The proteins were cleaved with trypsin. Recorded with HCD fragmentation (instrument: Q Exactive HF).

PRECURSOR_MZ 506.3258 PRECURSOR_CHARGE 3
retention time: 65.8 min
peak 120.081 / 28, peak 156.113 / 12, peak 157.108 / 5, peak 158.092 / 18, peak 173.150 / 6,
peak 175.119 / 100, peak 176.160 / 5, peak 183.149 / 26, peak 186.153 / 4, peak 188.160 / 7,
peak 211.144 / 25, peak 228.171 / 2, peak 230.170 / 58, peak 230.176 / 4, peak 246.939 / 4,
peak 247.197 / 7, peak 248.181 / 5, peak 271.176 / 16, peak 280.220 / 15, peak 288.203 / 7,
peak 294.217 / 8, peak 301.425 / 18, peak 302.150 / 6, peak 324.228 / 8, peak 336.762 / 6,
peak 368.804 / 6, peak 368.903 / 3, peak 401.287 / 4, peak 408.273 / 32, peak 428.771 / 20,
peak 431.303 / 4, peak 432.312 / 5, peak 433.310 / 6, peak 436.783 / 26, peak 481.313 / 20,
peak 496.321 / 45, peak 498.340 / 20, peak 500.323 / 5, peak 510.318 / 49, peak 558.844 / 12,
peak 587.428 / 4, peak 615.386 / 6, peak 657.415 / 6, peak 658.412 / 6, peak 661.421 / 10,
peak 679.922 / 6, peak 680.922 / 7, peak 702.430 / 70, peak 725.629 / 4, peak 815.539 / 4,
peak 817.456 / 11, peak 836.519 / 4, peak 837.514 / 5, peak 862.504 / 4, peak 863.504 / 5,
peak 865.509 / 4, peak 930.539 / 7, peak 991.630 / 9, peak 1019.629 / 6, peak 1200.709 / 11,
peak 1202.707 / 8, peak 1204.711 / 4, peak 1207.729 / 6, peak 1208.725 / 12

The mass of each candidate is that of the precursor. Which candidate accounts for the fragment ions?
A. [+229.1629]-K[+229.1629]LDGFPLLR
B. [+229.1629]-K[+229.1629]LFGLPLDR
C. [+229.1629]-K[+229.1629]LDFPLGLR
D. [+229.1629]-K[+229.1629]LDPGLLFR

[+229.1629]-K[+229.1629]LDGFPLLR, choice A.

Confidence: 99%
Fragment assignments:
120.081: imm. F
157.108: y1-H2O
158.092: y1-NH3
175.119: y1
183.149: internal PL-CO
211.144: internal PL
230.170: intact tag
271.176: y2-NH3
288.203: y2
294.217: b1++
302.150: internal GFP
324.228: internal PLL
401.287: y3
408.273: b3++
436.783: b4++
481.313: y4-NH3
498.340: y4
500.323: precursor-H2O+++
510.318: b5++
558.844: b6++
587.428: b1
615.386: b7++
702.430: y6
815.539: b3
817.456: y7
930.539: y8
991.630: a5
1019.629: b5